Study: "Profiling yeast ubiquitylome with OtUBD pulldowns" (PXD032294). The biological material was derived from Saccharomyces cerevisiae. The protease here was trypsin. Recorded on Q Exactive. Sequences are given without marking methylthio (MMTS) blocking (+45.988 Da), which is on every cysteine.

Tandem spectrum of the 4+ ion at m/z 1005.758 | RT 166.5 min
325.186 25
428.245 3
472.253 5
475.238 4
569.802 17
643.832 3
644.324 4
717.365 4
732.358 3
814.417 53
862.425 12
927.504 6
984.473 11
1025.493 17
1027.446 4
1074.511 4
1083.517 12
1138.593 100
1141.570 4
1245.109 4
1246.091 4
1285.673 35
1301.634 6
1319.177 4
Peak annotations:
y3 475.238
y5 717.365
y6 814.417
y7 927.504
y10 1285.673
b4 428.245
b6 644.324
b8 862.425
b9 1025.493
b10 1138.593
b10++ 569.802
b11 1301.634
b22++ 1245.109
b19-NH3++ 1074.511
int. PIN 325.186
int. PINF 472.253
Top candidate: AKLDTDFAYLYSDLDKGFTPINFVFPNLPLEHYR (very likely)
PTMs: none
Elemental formula: C191H275N43O53
Cleavages seen: 12 of 33
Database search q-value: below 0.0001
Source protein: Lanosterol 14-alpha demethylase CYP51 (ERG11, P10614)
Precursor neutral mass: 4019.003 Da
Residues whose order the peaks leave open: A1-D4, T5-D6, F7-A8, S12-N22, F23-V24, F25-N27, L30-E31, H32-R34